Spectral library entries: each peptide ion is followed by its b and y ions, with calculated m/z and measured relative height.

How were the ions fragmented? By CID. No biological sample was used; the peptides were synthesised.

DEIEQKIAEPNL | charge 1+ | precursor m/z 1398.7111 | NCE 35
	1056.521, 100 (b9)
	856.441, 34 (b7)
	927.478, 19 (b8)
	1283.684, 8 (y11)
	615.262, 7 (b5)
	743.357, 7 (b6)
	1267.616, 6 (b11)
	784.456, 4 (y7)
	1154.642, 4 (y10)
	912.515, 4 (y8)
	487.203, 3 (b4)
	1041.557, 2 (y9)
	1153.573, 2 (b10)
	656.361, 1 (y6)
	472.240, 1 (y4)
	543.277, 1 (y5)

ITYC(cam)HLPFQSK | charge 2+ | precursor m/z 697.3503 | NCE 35
	606.325, 100 (y5)
	788.376, 63 (b6)
	590.284, 53 (y9++)
	675.292, 47 (b5)
	640.808, 39 (y10++)
	719.409, 26 (y6)
	856.468, 22 (y7)
	580.781, 21 (b9++)
	508.753, 17 (y8++)
	509.272, 17 (y4)
	1016.498, 15 (y8)
	1160.556, 15 (b9)
	1179.562, 11 (y9)
	1247.588, 7 (b10)
	428.737, 7 (y7++)
	624.298, 6 (b10++)
	1032.497, 6 (b8)
	538.233, 5 (b4)
	234.145, 4 (y2)
	885.429, 3 (b7)
	360.208, 3 (y6++)
	362.203, 3 (y3)
	338.150, 3 (b5++)
	443.218, 1 (b7++)
	1280.609, 1 (y10)
	378.202, 1 (b3)
	215.139, 1 (b2)

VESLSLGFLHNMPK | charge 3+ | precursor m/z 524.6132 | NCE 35
	672.361, 100 (y12++)
	736.882, 25 (y13++)
	229.118, 21 (b2)
	572.303, 16 (y10++)
	629.350, 7 (b6)
	628.845, 6 (y11++)
	472.245, 4 (y8++)
	489.249, 3 (y4)
	516.266, 2 (b5)
	626.308, 2 (y5)
	316.150, 2 (b3)
	443.734, 2 (y7++)
	244.166, 2 (y2)
	739.392, 1 (y6)
	943.482, 1 (y8)
	429.234, 1 (b4)
	313.658, 1 (y5++)
	686.372, 1 (b7)
	528.787, 1 (y9++)
	713.363, 1 (b13++)
	375.206, 1 (y3)
	370.200, 1 (y6++)
	886.460, 1 (y7)
	542.295, 1 (b10++)
	245.128, 1 (y4++)
	599.317, 1 (b11++)
	833.440, 1 (b8)
	1143.598, 1 (y10)
	1056.566, 1 (y9)
	1197.626, 1 (b11)
	1083.583, 1 (b10)
	188.107, 1 (y3++)
	946.524, 1 (b9)
	1328.667, 1 (b12)

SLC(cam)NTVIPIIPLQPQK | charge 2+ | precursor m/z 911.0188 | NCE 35
	1033.641, 100 (y9)
	1146.724, 34 (y10)
	710.420, 33 (y6)
	1111.618, 20 (b10)
	788.397, 16 (b7)
	675.313, 7 (b6)
	1449.813, 6 (b13)
	823.504, 6 (y7)
	1245.793, 6 (y11)
	998.534, 5 (b9)
	372.224, 5 (y3)
	810.961, 3 (y14++)
	576.245, 2 (b5)
	475.197, 1 (b4)
	1321.755, 1 (b12)
	613.367, 1 (y5)
	1346.841, 1 (y12)
	867.503, 1 (y15++)
	936.588, 1 (y8)
	500.283, 1 (y4)
	361.154, 1 (b3)
	1460.884, 1 (y13)
	275.171, 1 (y2)
	885.450, 1 (b8)
	1674.925, 1 (b15)
	623.400, 1 (y11++)
	517.324, 1 (y9++)
	1208.671, 1 (b11)
	730.945, 1 (y13++)

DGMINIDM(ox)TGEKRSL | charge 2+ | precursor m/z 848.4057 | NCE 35
	790.442, 100 (y7)
	790.892, 100 (y14++)
	782.858, 52 (b14++)
	759.334, 33 (b7)
	503.330, 21 (y4)
	696.861, 17 (y12++)
	689.394, 14 (y6)
	640.319, 14 (y11++)
	644.307, 12 (b6)
	739.342, 11 (b13++)
	304.096, 10 (b3)
	375.235, 7 (y3)
	531.223, 7 (b5)
	632.373, 6 (y5)
	762.381, 5 (y13++)
	469.242, 5 (y8++)
	583.298, 4 (y10++)
	417.180, 3 (b4)
	661.292, 3 (b12++)
	526.756, 2 (y9++)

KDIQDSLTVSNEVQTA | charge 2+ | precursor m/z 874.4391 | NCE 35
	1000.531, 100 (b9)
	829.915, 98 (b15++)
	748.347, 49 (y7)
	800.415, 32 (b7)
	847.416, 27 (y8)
	1429.717, 22 (b13)
	901.463, 20 (b8)
	779.391, 15 (b14++)
	948.463, 14 (y9)
	1087.563, 13 (b10)
	715.362, 10 (b13++)
	1330.649, 9 (b12)
	357.213, 8 (b3)
	687.331, 7 (b6)
	600.299, 7 (b5)
	1201.606, 6 (b11)
	319.161, 6 (y3)
	601.307, 6 (b11++)
	1263.606, 6 (y12)
	1148.579, 5 (y11)
	661.315, 5 (y6)
	1061.547, 5 (y10)
	665.828, 5 (b12++)
	1391.665, 4 (y13)
	418.230, 4 (y4)
	544.285, 4 (b10++)
	485.272, 4 (b4)
	547.272, 2 (y5)
	1619.776, 2 (y15)
	451.235, 2 (b8++)
	1504.749, 1 (y14)
	1557.776, 1 (b14)

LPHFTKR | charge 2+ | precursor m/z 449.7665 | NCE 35
	344.698, 100 (y5++)
	393.224, 13 (y6++)
	551.330, 6 (y4)
	688.389, 5 (y5)
	404.262, 3 (y3)
	175.119, 3 (y1)
	724.414, 1 (b6)
	348.203, 1 (b3)
	211.144, 1 (b2)
	495.271, 1 (b4)
	276.169, 1 (y4++)
	303.214, 1 (y2)
	785.442, 1 (y6)
	596.319, 1 (b5)
	248.139, 1 (b4++)

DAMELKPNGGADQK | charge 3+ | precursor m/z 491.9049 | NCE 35
	644.322, 100 (y12++)
	578.801, 65 (y11++)
	514.280, 41 (y10++)
	457.738, 20 (y9++)
	447.154, 14 (b4)
	187.071, 12 (b2)
	318.112, 11 (b3)
	664.301, 11 (b13++)
	560.238, 10 (b5)
	393.691, 8 (y8++)
	275.171, 6 (y2)
	518.257, 6 (y5)
	600.272, 5 (b12++)
	507.240, 3 (b10++)
	786.374, 3 (y8)
	461.235, 3 (y4)
	679.840, 2 (y13++)
	689.321, 2 (y7)
	688.333, 2 (b6)
	450.218, 1 (b8++)
	575.278, 1 (y6)
	344.670, 1 (b6++)
	1013.472, 1 (b10)
	390.198, 1 (y3)
	288.143, 1 (y6++)
	478.729, 1 (b9++)
	147.113, 1 (y1)
	195.603, 1 (y3++)
	393.197, 1 (b7++)
	231.121, 1 (y4++)
	899.429, 1 (b8)
	956.451, 1 (b9)
	914.469, 1 (y9)
	785.386, 1 (b7)
	1199.536, 1 (b12)
	1027.553, 1 (y10)